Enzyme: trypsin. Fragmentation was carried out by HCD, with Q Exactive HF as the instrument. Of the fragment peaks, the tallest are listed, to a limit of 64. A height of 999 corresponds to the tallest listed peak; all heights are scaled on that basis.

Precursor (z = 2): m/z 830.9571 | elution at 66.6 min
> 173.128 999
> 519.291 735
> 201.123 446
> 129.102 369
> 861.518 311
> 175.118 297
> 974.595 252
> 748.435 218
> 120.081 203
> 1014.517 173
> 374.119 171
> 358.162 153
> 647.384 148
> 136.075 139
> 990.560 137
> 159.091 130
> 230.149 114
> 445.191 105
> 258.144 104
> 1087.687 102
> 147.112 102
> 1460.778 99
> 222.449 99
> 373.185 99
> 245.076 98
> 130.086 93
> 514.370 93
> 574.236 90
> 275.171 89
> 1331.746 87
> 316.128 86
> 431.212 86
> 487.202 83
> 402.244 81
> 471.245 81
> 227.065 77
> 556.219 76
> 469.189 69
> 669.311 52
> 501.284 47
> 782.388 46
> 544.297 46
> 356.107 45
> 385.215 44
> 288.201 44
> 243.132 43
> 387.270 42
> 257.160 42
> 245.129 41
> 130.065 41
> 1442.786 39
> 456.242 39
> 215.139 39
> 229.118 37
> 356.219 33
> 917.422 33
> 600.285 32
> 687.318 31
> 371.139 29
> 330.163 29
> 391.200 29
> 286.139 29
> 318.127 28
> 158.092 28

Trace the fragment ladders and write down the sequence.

Charge 2+ and m/z 830.9571 put the neutral mass of the precursor at 1659.900 Da.

With water plus a proton (19.018) as the starting point, the y ladder from the C-terminus reads:
y1 147.112: +128.094 = K
y2 275.171: +128.059 = Q
y4 519.291: +244.120 = a mass that would fit F + P, or L/I + M
y5 647.384: +128.093 = K
y6 748.435: +101.051 = T
y7 861.518: +113.083 = L/I
y8 974.595: +113.077 = L/I
y9 1087.687: +113.092 = L/I
y11 1331.746: +244.059 = a mass that would fit D + E
y12 1460.778: +129.032 = E
MH+ exceeds the last y ion by 200.13, corresponding to a mass that would fit L/I + S, or T + V

Reading from the N-terminal end, the b series starts at a proton (1.007):
b2 201.123: +200.116 = a mass that would fit L/I + S, or T + V
b3 330.163: +129.040 = E
b4 445.191: +115.028 = D
b5 574.236: +129.045 = E
b6 687.318: +113.082 = L/I
b 1014.517: +327.199 = an unresolved gap

Together the steps give <gap 200.116>EDELLLTK<gap 244.120>QK, with each open stretch written as its mass. L is written for L/I.

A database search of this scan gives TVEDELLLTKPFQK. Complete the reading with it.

200.116 = TV (calculated 200.116)
244.120 = PF (calculated 244.121)
Peptide mass: 1659.908 Da (calculated).

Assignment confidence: 99%
Fragment ions:
a2	173.128
y4	519.291
b2	201.123
y1-H2O	129.102
y7	861.518
y8	974.595
y6	748.435
F immonium	120.081
b9	1014.517
int(EDE)	374.119
int(DEL)	358.162
y5	647.384
int(TK)	230.149
b4	445.191
y2-NH3	258.144
y9	1087.687
y1	147.112
y12	1460.778
int(PFQ)	373.185
int(ED)	245.076
y1-NH3	130.086
b5	574.236
y2	275.171
y11	1331.746
int(EDEL)	487.202
int(DELL)	471.245
int(ED-H2O)	227.065
b5-H2O	556.219
b6-H2O	669.311
y4-H2O	501.284
b7-H2O	782.388
int(EDE-H2O)	356.107
int(EL)	243.132
y2-H2O	257.160
int(PF)	245.129
y12-H2O	1442.786
int(LT)	215.139
int(VE)	229.118
int(ELL)	356.219
b6	687.318
b3	330.163